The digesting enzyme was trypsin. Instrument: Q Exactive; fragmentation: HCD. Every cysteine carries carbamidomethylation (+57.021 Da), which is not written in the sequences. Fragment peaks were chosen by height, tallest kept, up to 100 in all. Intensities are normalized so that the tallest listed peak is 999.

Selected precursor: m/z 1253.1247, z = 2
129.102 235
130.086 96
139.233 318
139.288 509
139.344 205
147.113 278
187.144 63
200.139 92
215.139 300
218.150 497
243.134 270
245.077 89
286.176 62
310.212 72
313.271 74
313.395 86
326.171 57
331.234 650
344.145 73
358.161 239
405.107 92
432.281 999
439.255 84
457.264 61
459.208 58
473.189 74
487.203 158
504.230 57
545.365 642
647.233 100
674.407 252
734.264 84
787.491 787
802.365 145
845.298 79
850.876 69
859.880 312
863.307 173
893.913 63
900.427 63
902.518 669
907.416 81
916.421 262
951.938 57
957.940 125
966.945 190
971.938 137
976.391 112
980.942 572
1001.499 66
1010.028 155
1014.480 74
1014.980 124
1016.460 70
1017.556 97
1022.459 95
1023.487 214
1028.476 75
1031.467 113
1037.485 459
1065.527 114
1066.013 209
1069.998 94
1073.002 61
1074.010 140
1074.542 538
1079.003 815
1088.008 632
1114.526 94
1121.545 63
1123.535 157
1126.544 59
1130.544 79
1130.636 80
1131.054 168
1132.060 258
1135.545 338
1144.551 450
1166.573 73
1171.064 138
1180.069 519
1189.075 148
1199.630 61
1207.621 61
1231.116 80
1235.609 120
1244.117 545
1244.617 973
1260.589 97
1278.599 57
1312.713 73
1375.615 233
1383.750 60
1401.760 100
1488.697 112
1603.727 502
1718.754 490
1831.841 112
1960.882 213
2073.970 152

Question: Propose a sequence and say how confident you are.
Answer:
1) LEDECSELKRDIDDLELTLAK (prob. 0.99)

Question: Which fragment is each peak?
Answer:
432.281 → y4
1244.617 → prec-NH3^2+
1079.003 → b18-H2O^2+
787.491 → y7
902.518 → y8
331.234 → y3
545.365 → y5
1088.008 → b18^2+
980.942 → b16^2+
1244.117 → prec-H2O^2+
1074.542 → y18^2+
1180.069 → b20^2+
1603.727 → b13
218.150 → y2
1718.754 → b14
1037.485 → b17^2+
1144.551 → b19^2+
1135.545 → b19-H2O^2+
859.880 → b14^2+
215.139 → a2
147.113 → y1
243.134 → b2
916.421 → b15^2+
1132.060 → y19^2+
674.407 → y6
358.161 → b3
129.102 → y1-H2O
1375.615 → b11
1960.882 → b16
863.307 → b7
487.203 → b4
1123.535 → y19-NH3^2+
1010.028 → y17^2+
2073.970 → b17
802.365 → b13^2+
1171.064 → b20-H2O^2+
971.938 → b16-H2O^2+
1831.841 → b15
976.391 → b8
1488.697 → b12
647.233 → b5
1401.760 → y12
1260.589 → b10
130.086 → y1-NH3
405.107 → internal-DEC
200.139 → y2-H2O
245.077 → internal-ED
734.264 → b6
907.416 → b15-H2O^2+
1130.636 → y10
845.298 → b7-H2O
1028.476 → b17-H2O^2+
473.189 → internal-DDLE
344.145 → internal-DID
850.876 → b14-H2O^2+
286.176 → internal-TLA
457.264 → internal-LELT
1383.750 → y12-H2O
459.208 → a4

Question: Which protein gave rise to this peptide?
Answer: Myosin-7 (MYH7, P12883), residues 943 to 963.

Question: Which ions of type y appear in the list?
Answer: y1, y2, y3, y4, y5, y6, y7, y8, y10, y12, y17, y18 and y19.